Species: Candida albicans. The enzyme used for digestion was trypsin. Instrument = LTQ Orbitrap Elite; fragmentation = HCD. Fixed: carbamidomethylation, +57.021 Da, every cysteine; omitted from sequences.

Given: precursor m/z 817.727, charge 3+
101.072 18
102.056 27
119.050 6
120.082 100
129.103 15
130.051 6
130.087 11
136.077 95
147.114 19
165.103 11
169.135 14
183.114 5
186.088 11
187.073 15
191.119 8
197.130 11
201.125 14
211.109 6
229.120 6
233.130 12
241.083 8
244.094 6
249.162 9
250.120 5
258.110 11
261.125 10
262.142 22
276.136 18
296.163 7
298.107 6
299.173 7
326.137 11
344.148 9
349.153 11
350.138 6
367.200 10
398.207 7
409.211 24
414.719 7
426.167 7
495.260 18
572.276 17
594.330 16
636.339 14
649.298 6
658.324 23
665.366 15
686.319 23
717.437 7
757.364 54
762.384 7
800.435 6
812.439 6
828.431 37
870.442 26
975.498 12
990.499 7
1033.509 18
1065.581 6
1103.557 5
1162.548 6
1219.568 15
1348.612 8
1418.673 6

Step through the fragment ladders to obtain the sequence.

The 3+ precursor at m/z 817.727 corresponds to a neutral mass of 2450.159 Da.

Beginning at water plus a proton (19.018), read the y ions from the C-terminus:
y1 147.114: +128.096 = K
y2 262.142: +115.028 = D
y3 409.211: +147.069 = F
y4 572.276: +163.065 = Y
y5 686.319: +114.043 = N
y6 757.364: +71.045 = A
y7 870.442: +113.078 = L/I
y8 1033.509: +163.067 = Y
y9 1162.548: +129.039 = E
y10 1219.568: +57.020 = G
y11 1348.612: +129.044 = E
From the end of the y ladder to the whole peptide (MH+): 1102.55 = residues not identified by this step

b ions, from the N-terminus, starting at a proton (1.007):
b2 261.125: +260.118 = a gap that could be L/I + M(+15.99), or P + Y
b ion 658.324: +397.199 = residues not identified by this step
b ion 828.431: +170.107 = a gap that could be A + V, or G + L/I
b ion 975.498: +147.067 = F
b ion 1103.557: +128.059 = Q
b ion 1418.673: +315.116 = a gap that could be E + W

From these steps alone: (260.118 Da)(397.199 Da)(170.107 Da)FQEGEYLANYFDK. Leu and Ile weigh the same, so both are written L.

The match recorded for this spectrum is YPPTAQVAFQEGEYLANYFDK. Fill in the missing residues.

YP accounts for the 260.118 gap (calc. 260.116).
PTAQ accounts for the 397.199 gap (calc. 397.196).
VA accounts for the 170.107 gap (calc. 170.106).
Peptide mass: 2450.143 Da (calculated).

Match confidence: almost certain, 99%
Labelled peaks:
120.082,immonium F
136.077,immonium Y
757.364,y6
828.431,b8
102.056,immonium E
870.442,y7
409.211,y3
686.319,y5
658.324,b6
262.142,y2
147.114,y1
101.072,immonium Q
1033.509,y8
276.136,internal FQ
495.260,internal PPTAQ
572.276,y4
594.330,internal PPTAQV
1219.568,y10
187.073,internal EG
129.103,y1-H2O
233.130,a2
975.498,b9
349.153,internal ANY
258.110,internal QE
186.088,internal AN
130.087,y1-NH3
367.200,internal PPTA
261.125,b2
1348.612,y11
299.173,internal AQV
296.163,internal PPT
426.167,internal YFD
398.207,internal PTAQ
1418.673,b13
1162.548,y9
350.138,internal GEY
800.435,a8
1103.557,b10